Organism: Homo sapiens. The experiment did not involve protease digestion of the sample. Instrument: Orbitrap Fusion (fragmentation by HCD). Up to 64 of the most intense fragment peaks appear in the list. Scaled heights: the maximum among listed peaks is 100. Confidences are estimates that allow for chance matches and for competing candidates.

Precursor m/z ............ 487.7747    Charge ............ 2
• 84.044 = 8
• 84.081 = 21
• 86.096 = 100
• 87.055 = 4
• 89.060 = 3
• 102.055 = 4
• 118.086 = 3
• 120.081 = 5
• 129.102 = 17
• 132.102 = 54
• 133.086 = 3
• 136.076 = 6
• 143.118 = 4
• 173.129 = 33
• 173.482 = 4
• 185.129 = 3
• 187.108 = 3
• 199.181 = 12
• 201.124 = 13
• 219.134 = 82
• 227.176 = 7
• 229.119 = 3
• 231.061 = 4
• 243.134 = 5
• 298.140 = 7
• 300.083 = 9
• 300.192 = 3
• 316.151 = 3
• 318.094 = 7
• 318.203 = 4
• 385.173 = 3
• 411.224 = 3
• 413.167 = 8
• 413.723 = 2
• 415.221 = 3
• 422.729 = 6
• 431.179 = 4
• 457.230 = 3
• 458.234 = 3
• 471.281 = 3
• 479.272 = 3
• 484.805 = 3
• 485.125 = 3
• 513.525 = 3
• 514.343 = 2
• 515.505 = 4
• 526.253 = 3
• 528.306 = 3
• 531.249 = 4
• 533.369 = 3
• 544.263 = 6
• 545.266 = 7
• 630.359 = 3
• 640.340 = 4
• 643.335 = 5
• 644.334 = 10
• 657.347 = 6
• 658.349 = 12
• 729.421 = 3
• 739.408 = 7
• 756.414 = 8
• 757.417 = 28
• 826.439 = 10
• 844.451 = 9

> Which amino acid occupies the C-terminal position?
Leucine or isoleucine, symbol L/I.

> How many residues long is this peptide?
Peptide length = 9 residues.

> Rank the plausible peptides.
{"LLDDSLVSI": "99%"}

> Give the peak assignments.
86.096 Imm-L/I; 132.102 y1; 187.108 internal VS; 199.181 a2; 201.124 y2-H2O; 219.134 y2; 227.176 b2; 229.119 internal LD; 231.061 internal DD; 298.140 internal DSL-H2O; 300.083 internal DDS-H2O; 300.192 y3-H2O; 316.151 internal DSL; 318.094 internal DDS; 318.203 y3; 415.221 internal DSLV; 431.179 internal LDDS; 457.230 b4; 526.253 b5-H2O; 544.263 b5; 657.347 b6; 756.414 b7

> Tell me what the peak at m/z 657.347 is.
The ion at m/z 657.347 is b6, corresponding to the first 6 residues (LLDDSL), charge 1+.

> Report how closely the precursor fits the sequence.
The m/z calculates to 487.7739, so the error is +1.7 ppm.